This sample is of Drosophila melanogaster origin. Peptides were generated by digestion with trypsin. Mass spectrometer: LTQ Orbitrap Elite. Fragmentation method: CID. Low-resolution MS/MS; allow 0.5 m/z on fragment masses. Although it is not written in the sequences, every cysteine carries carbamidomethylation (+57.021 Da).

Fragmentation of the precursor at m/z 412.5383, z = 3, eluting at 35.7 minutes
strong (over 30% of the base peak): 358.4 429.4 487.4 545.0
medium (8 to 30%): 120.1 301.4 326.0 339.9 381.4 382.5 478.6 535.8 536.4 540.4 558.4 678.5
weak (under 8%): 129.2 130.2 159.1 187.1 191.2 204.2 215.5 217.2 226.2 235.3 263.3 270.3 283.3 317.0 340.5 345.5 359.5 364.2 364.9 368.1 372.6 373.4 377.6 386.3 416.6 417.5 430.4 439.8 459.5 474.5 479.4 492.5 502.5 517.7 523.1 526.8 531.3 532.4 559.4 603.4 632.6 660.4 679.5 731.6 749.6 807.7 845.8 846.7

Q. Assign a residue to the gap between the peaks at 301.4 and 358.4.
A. The gap is 57.0, which matches glycine (G), residue mass 57.0.

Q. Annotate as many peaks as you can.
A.
- 301.4: y3 +PGK
- 358.4: y4 +G
- 429.4: y5 +A
- 215.5: y5++
- 558.4: y6 +E
- 487.4: y9++ +KTW
- 545.0: y10++ +D
- 263.3: b2 +FD
- 492.5: b4 +KT
- 678.5: b5 +W
- 339.9: b5++
- 807.7: b6 +E
- 283.3: y3-H2O
- 540.4: y6-H2O
- 478.6: y9-H2O++
- 235.3: a2
- 359.5: y4 13C
- 430.4: y5 13C
- 679.5: b5 13C

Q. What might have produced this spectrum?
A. FDKTWEAGPGK, probability 99%

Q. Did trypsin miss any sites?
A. 1, after K3.

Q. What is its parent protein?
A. Period circadian protein (per, P07663), residues 204 to 214.

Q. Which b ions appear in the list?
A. b2, b4, b5 and b6.

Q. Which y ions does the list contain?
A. y3, y4, y5, y6, y9 and y10.